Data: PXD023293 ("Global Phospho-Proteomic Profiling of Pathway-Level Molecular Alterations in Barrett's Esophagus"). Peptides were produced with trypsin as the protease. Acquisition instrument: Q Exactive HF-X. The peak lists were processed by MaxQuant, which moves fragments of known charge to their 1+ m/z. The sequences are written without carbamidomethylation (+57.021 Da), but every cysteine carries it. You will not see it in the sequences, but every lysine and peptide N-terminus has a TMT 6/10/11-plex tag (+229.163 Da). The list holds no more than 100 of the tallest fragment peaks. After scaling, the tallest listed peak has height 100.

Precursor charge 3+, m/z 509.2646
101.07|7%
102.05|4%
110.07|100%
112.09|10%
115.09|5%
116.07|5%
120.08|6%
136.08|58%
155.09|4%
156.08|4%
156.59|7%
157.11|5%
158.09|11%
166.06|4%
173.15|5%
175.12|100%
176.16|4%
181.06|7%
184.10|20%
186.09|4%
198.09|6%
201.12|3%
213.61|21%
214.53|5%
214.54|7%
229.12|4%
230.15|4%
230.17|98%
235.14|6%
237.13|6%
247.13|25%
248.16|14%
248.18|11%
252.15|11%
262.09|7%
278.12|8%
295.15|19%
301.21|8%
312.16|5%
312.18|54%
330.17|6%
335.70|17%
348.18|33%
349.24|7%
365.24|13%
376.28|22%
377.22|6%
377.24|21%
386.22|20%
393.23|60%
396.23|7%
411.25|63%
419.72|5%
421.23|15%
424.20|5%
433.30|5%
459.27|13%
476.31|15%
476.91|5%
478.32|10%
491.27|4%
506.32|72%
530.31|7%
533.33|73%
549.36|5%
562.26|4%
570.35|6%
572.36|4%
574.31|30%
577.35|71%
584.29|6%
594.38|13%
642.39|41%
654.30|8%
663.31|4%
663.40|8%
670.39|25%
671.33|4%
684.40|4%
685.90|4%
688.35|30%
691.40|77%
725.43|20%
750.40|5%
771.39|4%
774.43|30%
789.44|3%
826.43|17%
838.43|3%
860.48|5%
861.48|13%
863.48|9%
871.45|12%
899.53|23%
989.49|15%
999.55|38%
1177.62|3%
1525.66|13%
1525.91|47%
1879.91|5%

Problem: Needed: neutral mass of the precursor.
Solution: 1524.772 Da; that is (m/z − 1.00728) times 3.

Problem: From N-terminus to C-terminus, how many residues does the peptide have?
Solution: It contains 10 residues.

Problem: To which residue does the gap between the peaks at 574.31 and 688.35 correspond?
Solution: Peak-to-peak difference 114.04; matches asparagine (N), residue mass 114.04.

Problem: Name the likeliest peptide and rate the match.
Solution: YLANM[+15.9949]NYVHR
Estimated probability: 0.99

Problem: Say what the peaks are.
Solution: 110.07 imm(H), 112.09 imm(R-NH3), 136.08 imm(Y), 156.59 y2(2+), 157.11 y1-H2O, 158.09 y1-NH3, 175.12 y1, 186.09 int. AN, 230.17 cleaved tag, 237.13 int. VH, 262.09 int. NM[+15.9949], 295.15 y2-NH3, 312.18 y2, 365.24 a1, 393.23 b1, 411.25 y3, 478.32 a2, 506.32 b2, 549.36 a3, 574.31 y4, 577.35 b3, 663.40 a4, 671.33 y5-NH3, 688.35 y5, 691.40 b4, 771.39 y6-CH4SO, 774.43 b5-CH4SO, 838.43 b5